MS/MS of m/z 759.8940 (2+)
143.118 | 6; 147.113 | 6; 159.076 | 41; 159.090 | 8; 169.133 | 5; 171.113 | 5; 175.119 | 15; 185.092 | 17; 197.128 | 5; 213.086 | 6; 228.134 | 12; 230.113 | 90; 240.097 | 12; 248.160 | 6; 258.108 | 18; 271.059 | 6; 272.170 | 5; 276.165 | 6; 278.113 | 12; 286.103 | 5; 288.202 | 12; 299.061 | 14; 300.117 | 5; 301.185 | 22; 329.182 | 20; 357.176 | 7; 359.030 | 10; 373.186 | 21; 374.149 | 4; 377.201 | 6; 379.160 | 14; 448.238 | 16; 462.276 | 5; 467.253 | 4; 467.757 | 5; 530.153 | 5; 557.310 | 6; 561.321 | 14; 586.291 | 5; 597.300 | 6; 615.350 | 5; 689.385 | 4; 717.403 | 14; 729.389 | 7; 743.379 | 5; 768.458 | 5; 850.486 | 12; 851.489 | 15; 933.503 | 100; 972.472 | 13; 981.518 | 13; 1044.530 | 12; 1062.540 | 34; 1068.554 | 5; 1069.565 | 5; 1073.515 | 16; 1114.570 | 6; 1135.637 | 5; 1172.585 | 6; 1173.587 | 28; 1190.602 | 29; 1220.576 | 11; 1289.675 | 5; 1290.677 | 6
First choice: SAAVQEPFQLATEK
Confidence in the match: 0.99
Theoretical neutral mass: 1517.7726 Da
Error: +0.6 ppm
Intensity explained: 64%
Bond coverage: 10 of 13
Protein: TPX2, microtubule nucleation factor (Tpx2, A0A0G2JT92)
Position in protein: 644-657
Neutral mass: 1517.773 Da
Order not shown by the fragments: S1-A2, P7-F8, T12-E13
Annotated peaks:
mz,ion
147.11,y1
377.20,y3
448.24,y4
561.32,y5
689.39,y6
933.50,y8
467.25,y8(2+)
1062.54,y9
1190.60,y10
1289.68,y11
159.08,b2
230.11,b3
329.18,b4
586.29,b6
1044.53,y9-H2O
1172.59,y10-H2O
1173.59,y10-NH3
301.19,a4
143.12,int(AV-CO)
171.11,int(AV)
228.13,int(VQ)
240.10,int(QE-H2O)
258.11,int(QE)
357.18,int(VQE)
373.19,int(PFQ)
557.31,int(PFQLA)
467.76,y8(2+) 13C
1290.68,y11 13C
Another precursor seems to contribute: SPDFTNENPLETR/2 at m/z 760.36, with y1 175.12, b2 185.09, y2 276.17, b3 300.12, y6 729.39, y8 972.47, y9 1073.52

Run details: Derived from Rattus norvegicus. Conditions of this sample: material: beta cell line (insulinoma cells); extract: anti-FLAG co-immunoprecipitate, on-bead tryptic digest. Protease for the digest: trypsin. How were the spectra acquired? On Q Exactive, using HCD.